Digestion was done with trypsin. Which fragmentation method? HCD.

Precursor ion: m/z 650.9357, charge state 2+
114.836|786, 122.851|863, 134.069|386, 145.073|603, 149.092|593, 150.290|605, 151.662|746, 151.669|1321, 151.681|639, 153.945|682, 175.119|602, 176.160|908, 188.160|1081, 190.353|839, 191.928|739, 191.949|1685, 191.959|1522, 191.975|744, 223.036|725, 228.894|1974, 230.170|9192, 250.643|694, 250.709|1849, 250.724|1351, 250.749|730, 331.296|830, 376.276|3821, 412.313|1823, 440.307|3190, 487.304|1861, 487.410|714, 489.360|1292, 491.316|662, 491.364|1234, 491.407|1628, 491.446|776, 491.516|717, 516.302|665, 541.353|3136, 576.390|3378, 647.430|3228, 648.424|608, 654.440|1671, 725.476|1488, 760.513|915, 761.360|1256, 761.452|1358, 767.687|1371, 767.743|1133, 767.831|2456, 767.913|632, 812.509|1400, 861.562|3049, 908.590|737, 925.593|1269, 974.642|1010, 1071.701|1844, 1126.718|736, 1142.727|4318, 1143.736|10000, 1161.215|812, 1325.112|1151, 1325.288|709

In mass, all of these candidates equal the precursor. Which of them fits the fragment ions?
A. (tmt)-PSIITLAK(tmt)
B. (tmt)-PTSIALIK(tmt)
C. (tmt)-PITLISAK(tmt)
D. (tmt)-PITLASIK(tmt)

(tmt)-PITLASIK(tmt), choice D. b and y ions that find a matching peak: 3 for A, 5 for B, 9 for C and 13 for D.

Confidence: confident
Fragment ions: {"230.170": "intact tag", "376.276": "y1", "412.313": "a2", "440.307": "b2", "489.360": "y2", "541.353": "b3", "576.390": "y3", "647.430": "y4", "654.440": "b4", "725.476": "b5", "760.513": "y5", "812.509": "b6", "861.562": "y6", "925.593": "b7", "974.642": "y7"}